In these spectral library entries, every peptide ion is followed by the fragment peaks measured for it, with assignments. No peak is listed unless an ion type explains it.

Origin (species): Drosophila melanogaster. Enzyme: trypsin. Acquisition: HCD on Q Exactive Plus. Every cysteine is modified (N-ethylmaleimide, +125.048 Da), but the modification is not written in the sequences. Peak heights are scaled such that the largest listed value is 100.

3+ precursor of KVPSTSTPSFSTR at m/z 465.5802
120.081	27 <immonium F>
157.097	14 <int PS-CO>
167.082	6 <int PS-H2O>
175.119	25 <y1>
185.092	20 <int PS>
228.171	6 <b2>
268.129	15 <int PST-H2O>
286.140	13 <int PST>
291.666	6 <b6-H2O^2>
338.674	5 <y6-H2O^2>
342.190	6 <b7-H2O^2>
347.680	93 <y6^2>
363.199	18 <y3>
373.172	7 <int PSTS>
474.219	9 <int PSTST>
492.258	10 <y4-H2O>
495.294	5 <b5-H2O>
510.268	38 <y4>
582.326	18 <b6-H2O>
597.299	59 <y5>
600.334	11 <b6>
673.388	10 <a7>
676.339	12 <y6-H2O>
683.371	9 <b7-H2O>
694.352	100 <y6>
701.385	11 <b7>
795.398	5 <y7>
Certainty: secure

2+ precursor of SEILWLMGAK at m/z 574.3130
84.045	6 <immonium E-H2O>
84.081	10 <immonium K-NH3>
86.097	100 <immonium L/I>
129.102	16 <y1-H2O>
130.086	5 <y1-NH3>
147.113	8 <y1>
159.092	7 <immonium W>
189.087	34 <a2>
199.181	14 <int IL-CO>
201.124	3 <y2-NH3>
217.082	70 <b2>
227.175	11 <int IL>
272.176	3 <int LW-CO>
275.171	13 <y3>
300.171	3 <int LW>
302.172	4 <a3>
330.166	24 <b3>
406.212	13 <y4>
413.255	3 <int ILW>
443.251	3 <b4>
519.296	16 <y5>
705.375	45 <y6>
818.459	43 <y7>
931.545	24 <y8>
Certainty: secure

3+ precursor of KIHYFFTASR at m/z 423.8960
110.072	23 <immonium H>
120.081	100 <immonium F>
136.076	45 <immonium Y>
158.093	3 <y1-NH3>
175.119	16 <y1>
217.621	3 <y4^2>
223.156	4 <int IH-CO>
245.124	3 <y2-NH3>
251.150	7 <int IH>
262.151	10 <y2>
301.130	9 <int HY>
333.188	30 <y3>
336.679	3 <b5-NH3^2>
345.192	10 <b5^2>
361.234	4 <b3-H2O>
362.219	7 <b3-NH3>
379.245	12 <b3>
414.213	3 <int IHY>
434.236	57 <y4>
505.745	3 <y8-H2O^2>
514.752	3 <y8^2>
525.281	7 <b4-NH3>
542.309	7 <b4>
563.294	5 <y5-H2O>
581.304	40 <y5>
672.352	4 <b5-NH3>
689.376	6 <b5>
728.373	9 <y6>
891.436	4 <y7>
Certainty: secure

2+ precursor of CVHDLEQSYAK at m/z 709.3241
102.055	24 <immonium E>
110.072	52 <immonium H>
129.102	83 <y1-H2O>
130.086	37 <y1-NH3>
136.076	100 <immonium Y>
147.113	89 <y1>
200.139	21 <y2-H2O>
218.150	88 <y2>
300.137	27 <a2>
328.132	19 <b2>
381.213	18 <y3>
437.197	12 <a3>
465.192	42 <b3>
468.246	22 <y4>
510.216	17 <b8-H2O^2>
545.763	89 <y9^2>
580.217	61 <b4>
596.306	29 <y5>
693.299	39 <b5>
700.312	35 <precursor-H2O^2>
725.348	30 <y6>
822.343	42 <b6>
838.427	27 <y7>
950.401	34 <b7>
953.457	74 <y8>
1019.425	49 <b8-H2O>
1037.436	45 <b8>
1090.510	40 <y9>
1182.484	20 <b9-H2O>
1200.495	17 <b9>
1271.529	26 <b10>
Certainty: secure

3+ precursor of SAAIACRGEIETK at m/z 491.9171
102.055	2 <immonium E>
115.087	2 <int AA-CO>
129.102	18 <y1-H2O>
130.086	8 <y1-NH3>
131.082	81 <a2>
143.082	2 <int AA>
147.113	16 <y1>
157.134	19 <int AI-CO>
159.077	56 <b2>
185.129	5 <int AI>
212.103	2 <b3-H2O>
230.114	20 <b3>
230.150	4 <y2-H2O>
248.161	37 <y2>
359.193	3 <y3-H2O>
377.203	3 <y3>
490.286	3 <y4>
530.760	6 <y8^2>
557.271	2 <y9-H2O^2>
566.277	52 <y9^2>
613.812	3 <y10-H2O^2>
622.819	42 <y10^2>
649.332	6 <y11-H2O^2>
658.338	100 <y11^2>
676.353	2 <y6>
693.856	12 <y12^2>
1060.509	1 <y8>
1131.546	5 <y9>
Certainty: secure

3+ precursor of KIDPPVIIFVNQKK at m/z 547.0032
120.081	88 <immonium F>
129.102	84 <y1-H2O>
130.086	24 <y1-NH3>
147.113	35 <y1>
197.129	9 <int PV>
199.180	22 <int II-CO>
227.175	16 <int II>
243.109	10 <int NQ>
276.166	20 <b5^2>
357.214	13 <b3>
382.227	12 <y6^2>
403.267	9 <y3>
407.266	10 <int PPVI>
454.267	18 <b4>
470.272	9 <int VNQK>
517.309	19 <y4>
541.327	12 <precursor-NH3^3>
616.378	43 <y5>
633.366	11 <b6-NH3>
641.898	68 <y11^2>
650.388	77 <b6>
699.411	10 <y12^2>
755.955	9 <y13^2>
763.453	100 <y6>
876.533	46 <y7>
989.614	14 <y8>
Certainty: secure